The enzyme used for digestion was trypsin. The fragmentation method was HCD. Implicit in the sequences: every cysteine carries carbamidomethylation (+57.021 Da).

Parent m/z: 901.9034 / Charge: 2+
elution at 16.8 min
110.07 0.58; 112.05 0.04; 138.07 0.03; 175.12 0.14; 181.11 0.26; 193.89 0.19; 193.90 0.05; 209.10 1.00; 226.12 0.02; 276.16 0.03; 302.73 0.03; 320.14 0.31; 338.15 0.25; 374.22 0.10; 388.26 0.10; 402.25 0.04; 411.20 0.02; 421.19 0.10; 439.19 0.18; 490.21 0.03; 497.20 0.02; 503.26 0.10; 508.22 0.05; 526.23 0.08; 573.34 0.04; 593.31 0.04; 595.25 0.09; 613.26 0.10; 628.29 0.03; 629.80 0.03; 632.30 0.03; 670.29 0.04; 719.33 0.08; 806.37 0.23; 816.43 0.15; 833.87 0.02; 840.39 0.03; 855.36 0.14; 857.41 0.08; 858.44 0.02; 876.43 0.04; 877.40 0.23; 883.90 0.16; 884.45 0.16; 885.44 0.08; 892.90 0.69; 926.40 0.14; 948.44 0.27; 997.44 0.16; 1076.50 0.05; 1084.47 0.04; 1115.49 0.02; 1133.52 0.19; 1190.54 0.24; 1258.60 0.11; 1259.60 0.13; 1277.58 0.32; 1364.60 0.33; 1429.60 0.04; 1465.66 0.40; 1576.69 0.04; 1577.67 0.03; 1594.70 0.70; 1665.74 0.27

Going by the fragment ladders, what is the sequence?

The precursor sits at m/z 901.9034 with charge 2+, so the neutral mass is 1801.792 Da.

Start at 19.018 (water plus a proton) and follow the y series from the C-terminus:
y1 175.12: +156.10 = R
y3 374.22: +199.10 = a gap that may be A + Q (this step gives no order)
y4 503.26: +129.04 = E
y5 632.30: +129.04 = maybe E
y6 719.33: +87.03 = S
y7 806.37: +87.04 = S
y8 877.40: +71.03 = A
y9 948.44: +71.04 = A
y10 1076.50: +128.06 = Q
y11 1133.52: +57.02 = G
y12 1190.54: +57.02 = G
y13 1277.58: +87.04 = S
y14 1364.60: +87.02 = S
y15 1465.66: +101.06 = T
y16 1594.70: +129.04 = E
y17 1665.74: +71.04 = A
MH+ - last y ion: 137.06 = H

From a start of one proton (1.007), the b ions read from the N-terminal end:
b2 209.10: +208.09 = a gap that may be A + H (this step gives no order)
b3 338.15: +129.05 = E
b4 439.19: +101.04 = T
b5 526.23: +87.04 = S
b6 613.26: +87.03 = S
b7 670.29: +57.03 = G
b9 855.36: +185.07 = a gap that may be A + N, or G + Q (this step gives no order)
b10 926.40: +71.04 = A
b11 997.44: +71.04 = A
b12 1084.47: +87.03 = S
b? 1429.60: +345.13 = a stretch of undetermined residues
Subtract the last b ion from the whole peptide (MH+, less water): 355.19 = a stretch of undetermined residues

Putting the steps together: HAETSSGGQAASS<gap 129.04>E<gap 199.10>R. This is not a full sequence.

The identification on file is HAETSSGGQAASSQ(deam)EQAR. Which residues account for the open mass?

The gap of 129.04 is Q(deam), calculated 129.043.
The gap of 199.10 is QA, calculated 199.096.
Peptide mass: 1801.783 Da (calculated).

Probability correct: 0.99
Assignments: immonium H (110.07) | y1 (175.12) | a2 (181.11) | b2 (209.10) | b3-H2O (320.14) | b3 (338.15) | y3 (374.22) | a4 (411.20) | b4-H2O (421.19) | b4 (439.19) | y4 (503.26) | b5-H2O (508.22) | b5 (526.23) | b6-H2O (595.25) | b6 (613.26) | y5 (632.30) | b7 (670.29) | y6 (719.33) | y7 (806.37) | b9 (855.36) | y8 (877.40) | precursor-H2O 2+ (892.90) | b10 (926.40) | y9 (948.44) | b11 (997.44) | y10 (1076.50) | b12 (1084.47) | y11 (1133.52) | y12 (1190.54) | y13 (1277.58) | y14 (1364.60) | b15 (1429.60) | y15 (1465.66) | y16-H2O (1576.69) | y16-NH3 (1577.67) | y16 (1594.70) | y17 (1665.74)